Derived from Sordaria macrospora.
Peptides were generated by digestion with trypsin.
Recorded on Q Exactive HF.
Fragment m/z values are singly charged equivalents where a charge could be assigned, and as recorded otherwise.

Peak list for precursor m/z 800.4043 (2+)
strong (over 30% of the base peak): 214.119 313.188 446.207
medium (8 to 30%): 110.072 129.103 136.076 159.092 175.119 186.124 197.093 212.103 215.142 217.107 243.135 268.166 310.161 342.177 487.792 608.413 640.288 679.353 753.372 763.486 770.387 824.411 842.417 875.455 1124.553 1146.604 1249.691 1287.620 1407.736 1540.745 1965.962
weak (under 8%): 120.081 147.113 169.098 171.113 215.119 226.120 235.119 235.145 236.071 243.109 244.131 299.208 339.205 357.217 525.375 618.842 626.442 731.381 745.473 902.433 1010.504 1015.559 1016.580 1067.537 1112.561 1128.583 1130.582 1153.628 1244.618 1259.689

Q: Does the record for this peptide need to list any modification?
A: Yes (carbamidomethylation on C16).

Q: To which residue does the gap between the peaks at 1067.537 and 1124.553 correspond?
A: Gap of 57.016 observed, consistent with residue mass 57.021 for glycine (G).

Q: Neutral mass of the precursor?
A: 1598.794 Da, found by subtracting 1.00728 from the m/z and multiplying the difference by 2.

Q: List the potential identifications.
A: VNVYGGSVAIGHPLGC(+57.02), very strong, 99%

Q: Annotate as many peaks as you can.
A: 110.072 = imm(H), 136.076 = imm(Y), 171.113 = int(VA), 186.124 = a(2)+, 197.093 = b(2)-NH3+, 214.119 = b(2)+, 226.120 = int(GSV-H2O), 235.119 = int(HP), 236.071 = y(2)+, 244.131 = int(GSV), 268.166 = int(PLG), 313.188 = b(3)+, 446.207 = y(4)+, 640.288 = y(6)+, 753.372 = y(7)+, 824.411 = y(8)+, 1010.504 = y(10)+, 1067.537 = y(11)+, 1124.553 = y(12)+, 1287.620 = y(13)+

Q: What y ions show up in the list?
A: y2, y4, y6, y7, y8, y10, y11, y12 and y13.